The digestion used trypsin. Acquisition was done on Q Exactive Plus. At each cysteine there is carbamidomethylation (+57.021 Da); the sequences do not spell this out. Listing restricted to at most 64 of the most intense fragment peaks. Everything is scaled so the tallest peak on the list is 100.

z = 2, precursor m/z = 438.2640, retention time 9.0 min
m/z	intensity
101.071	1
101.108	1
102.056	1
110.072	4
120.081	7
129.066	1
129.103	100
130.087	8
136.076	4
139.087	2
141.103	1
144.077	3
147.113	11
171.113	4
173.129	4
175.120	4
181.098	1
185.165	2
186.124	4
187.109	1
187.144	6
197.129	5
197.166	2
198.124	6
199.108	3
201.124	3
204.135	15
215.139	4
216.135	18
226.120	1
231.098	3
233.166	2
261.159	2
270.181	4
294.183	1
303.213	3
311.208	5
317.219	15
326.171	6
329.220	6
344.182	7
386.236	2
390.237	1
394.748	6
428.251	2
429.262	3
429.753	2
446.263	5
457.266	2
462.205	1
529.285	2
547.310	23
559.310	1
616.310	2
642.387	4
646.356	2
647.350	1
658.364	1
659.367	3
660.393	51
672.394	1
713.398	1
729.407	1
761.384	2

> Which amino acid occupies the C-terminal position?
Lysine [K].

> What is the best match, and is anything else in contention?
SKLTELGK (99%)

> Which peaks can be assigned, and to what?
147.113 [y1]; 204.135 [y2]; 317.219 [y3]; 446.263 [y4]; 547.310 [y5]; 660.393 [y6]; 394.748 [y7^2]; 216.135 [b2]; 329.220 [b3]; 559.310 [b5]; 672.394 [b6]; 129.103 [y1-H2O]; 130.087 [y1-NH3]; 186.124 [y2-H2O]; 187.109 [y2-NH3]; 428.251 [y4-H2O]; 642.387 [y6-H2O]; 386.236 [y7-NH3^2]; 198.124 [b2-H2O]; 199.108 [b2-NH3]; 311.208 [b3-H2O]; 429.262 [prec-H2O^2]; 429.753 [prec-NH3^2]; 171.113 [internal-LG]; 187.144 [internal-LT-CO]; 197.129 [internal-LT-H2O]; 215.139 [internal-LT]; 231.098 [internal-TE]; 326.171 [internal-LTE-H2O]; 344.182 [internal-LTE]; 457.266 [internal-LTEL]; 101.108 [imm. K]; 102.056 [imm. E]

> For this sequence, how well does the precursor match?
The m/z should be 438.2635 in theory, so the error is +1.2 ppm.

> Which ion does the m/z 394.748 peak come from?
That peak, m/z 394.748, is y7^2: the last 7 residues (KLTELGK), charge 2+.

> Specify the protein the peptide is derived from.
Nucleoplasmin-like domain-containing protein (PF3D7_0813300, C0H4U4), residues 274 to 281.